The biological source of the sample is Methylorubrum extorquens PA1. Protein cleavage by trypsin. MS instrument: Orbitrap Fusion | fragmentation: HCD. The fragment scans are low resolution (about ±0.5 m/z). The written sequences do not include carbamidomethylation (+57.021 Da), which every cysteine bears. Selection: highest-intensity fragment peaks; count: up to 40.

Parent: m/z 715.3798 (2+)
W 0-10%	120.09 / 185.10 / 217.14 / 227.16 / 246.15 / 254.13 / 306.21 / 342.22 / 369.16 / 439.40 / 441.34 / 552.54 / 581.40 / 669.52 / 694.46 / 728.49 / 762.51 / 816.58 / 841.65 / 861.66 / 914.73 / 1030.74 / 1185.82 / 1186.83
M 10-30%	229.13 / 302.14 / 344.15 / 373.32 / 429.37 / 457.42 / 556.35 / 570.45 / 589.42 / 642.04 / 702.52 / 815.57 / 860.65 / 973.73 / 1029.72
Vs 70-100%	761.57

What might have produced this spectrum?
- FPGVDVLLGPEMR | 99%

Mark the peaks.
306.21 [y2], 589.42 [y5], 702.52 [y6], 815.57 [y7], 914.73 [y8], 1029.72 [y9], 1185.82 [y11], 642.04 [y12^2], 302.14 [b3], 728.49 [b7], 841.65 [b8], 227.16 [b2-H2O], 217.14 [a2], 373.32 [a4], 816.58 [y7 M+1], 1030.74 [y9 M+1], 1186.83 [y11 M+1]